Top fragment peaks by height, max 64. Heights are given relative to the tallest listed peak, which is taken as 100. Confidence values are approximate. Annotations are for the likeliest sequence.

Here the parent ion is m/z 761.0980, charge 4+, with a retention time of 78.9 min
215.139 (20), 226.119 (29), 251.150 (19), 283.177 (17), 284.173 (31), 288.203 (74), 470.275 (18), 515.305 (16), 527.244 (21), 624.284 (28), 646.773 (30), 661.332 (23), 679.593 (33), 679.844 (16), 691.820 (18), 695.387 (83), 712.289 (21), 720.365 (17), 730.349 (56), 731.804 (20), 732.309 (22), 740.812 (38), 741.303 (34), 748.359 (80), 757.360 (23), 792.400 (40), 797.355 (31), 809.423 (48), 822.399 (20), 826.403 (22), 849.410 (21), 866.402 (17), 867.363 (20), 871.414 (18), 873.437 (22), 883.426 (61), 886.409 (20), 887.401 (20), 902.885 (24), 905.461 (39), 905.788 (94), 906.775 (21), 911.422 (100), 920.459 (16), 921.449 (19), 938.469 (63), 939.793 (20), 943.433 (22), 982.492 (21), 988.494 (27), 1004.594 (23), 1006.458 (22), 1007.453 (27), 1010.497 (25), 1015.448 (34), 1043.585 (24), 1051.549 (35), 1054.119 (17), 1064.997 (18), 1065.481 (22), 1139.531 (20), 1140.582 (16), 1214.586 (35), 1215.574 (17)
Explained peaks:
mz,ion
284.17,y2
470.28,y4
695.39,y6
809.42,y7
938.47,y8
1051.55,y9
661.33,b7
748.36,b8
911.42,b9
1010.50,b10
1139.53,b11
646.77,b12++
712.29,b13++
867.36,b15++
902.89,b16++
792.40,y7-NH3
920.46,y8-H2O
921.45,y8-NH3
866.40,y14-H2O++
1007.45,y16-H2O++
730.35,b8-H2O
720.37,a8
883.43,a9
982.49,a10
226.12,int(PQ)
Top candidate: SRSGVSSSYVEEMYFAWLENPQSVHK + an aluminium ion in place of three protons (+23.958 Da) (site open)
Conf.: fairly confident
Measured neutral mass: 3040.363 Da

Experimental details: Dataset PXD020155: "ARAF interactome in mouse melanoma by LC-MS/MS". The specimen is from Mus musculus. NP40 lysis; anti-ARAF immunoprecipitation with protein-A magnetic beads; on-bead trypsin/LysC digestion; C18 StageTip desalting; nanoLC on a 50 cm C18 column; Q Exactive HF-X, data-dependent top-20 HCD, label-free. Conditions of this sample: strain: NRAS-mutated mouse melanoma cells; material: cultured melanoma cells; medium: HAM F-12 with 10% fetal bovine serum; extract: anti-ARAF immunoprecipitation, on-bead tryptic digest. Peptides were generated by digestion with trypsin. The spectra come from Q Exactive HF-X, and fragmentation was by HCD.